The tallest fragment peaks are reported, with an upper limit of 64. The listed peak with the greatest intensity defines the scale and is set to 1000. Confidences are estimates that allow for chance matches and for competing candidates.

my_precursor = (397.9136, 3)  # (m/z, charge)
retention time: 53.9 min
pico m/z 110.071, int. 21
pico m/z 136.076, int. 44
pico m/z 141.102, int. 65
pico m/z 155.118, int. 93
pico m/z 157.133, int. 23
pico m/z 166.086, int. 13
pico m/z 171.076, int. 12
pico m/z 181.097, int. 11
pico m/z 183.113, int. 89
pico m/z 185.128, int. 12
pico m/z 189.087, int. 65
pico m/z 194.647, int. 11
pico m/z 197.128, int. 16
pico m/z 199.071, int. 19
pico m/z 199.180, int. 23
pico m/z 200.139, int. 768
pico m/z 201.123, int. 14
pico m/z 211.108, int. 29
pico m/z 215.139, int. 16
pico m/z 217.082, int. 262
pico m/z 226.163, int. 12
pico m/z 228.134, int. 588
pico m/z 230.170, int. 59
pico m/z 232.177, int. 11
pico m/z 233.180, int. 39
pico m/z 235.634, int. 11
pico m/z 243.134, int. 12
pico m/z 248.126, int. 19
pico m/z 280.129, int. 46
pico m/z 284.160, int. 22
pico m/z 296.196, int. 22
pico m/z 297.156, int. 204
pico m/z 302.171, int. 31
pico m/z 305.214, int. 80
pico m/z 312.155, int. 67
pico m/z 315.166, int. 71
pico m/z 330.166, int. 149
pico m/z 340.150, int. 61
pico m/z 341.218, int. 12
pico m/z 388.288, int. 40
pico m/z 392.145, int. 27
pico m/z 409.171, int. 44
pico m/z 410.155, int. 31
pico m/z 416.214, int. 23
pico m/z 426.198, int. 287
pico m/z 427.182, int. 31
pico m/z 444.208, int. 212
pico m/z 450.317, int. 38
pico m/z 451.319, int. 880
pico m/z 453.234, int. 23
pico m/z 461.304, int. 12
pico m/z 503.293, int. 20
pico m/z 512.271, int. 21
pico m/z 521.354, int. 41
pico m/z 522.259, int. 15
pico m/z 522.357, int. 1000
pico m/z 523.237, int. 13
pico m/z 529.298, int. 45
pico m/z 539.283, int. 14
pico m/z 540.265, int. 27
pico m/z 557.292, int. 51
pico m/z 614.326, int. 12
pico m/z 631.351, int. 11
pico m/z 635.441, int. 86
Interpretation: NISEIIAK[TMTpro] (confidence 99%)
Modified residues: a TMTpro tag on K8
Error: -0.5 ppm
Share of listed intensity explained: 84%
Cleavages seen: 6 of 7
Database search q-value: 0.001
Organism: Rattus norvegicus
Residues whose order the peaks leave open: N1-I2
What each peak is: y1 +K[TMTpro] 451.319, y1 2+ 226.163, y2 +A 522.357, y3 +I 635.441, b2 +NI 228.134, b3 +S 315.166, b4 +E 444.208, b5 +I 557.292, b2-NH3 211.108, b3-H2O 297.156, b4-H2O 426.198, b4-NH3 427.182, b5-H2O 539.283, b5-NH3 540.265, a2 200.139, a4 416.214, a5 529.298, IA-CO internal 157.133, IS-H2O internal 183.113, IA internal 185.128, SE-CO internal 189.087, SE-H2O internal 199.071, IS internal 201.123, EI-CO internal 215.139, SE internal 217.082, EI internal 243.134, ISE-H2O internal 312.155, ISE internal 330.166, tag ion 305.214

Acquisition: Organism of origin: Rattus norvegicus. Recorded for this sample: material: hippocampus; time: aged (70 weeks old at start); tmt mix: ethanol gavage and water gavage rats; fraction: 22. The protease here was trypsin. Recorded on Q Exactive HF.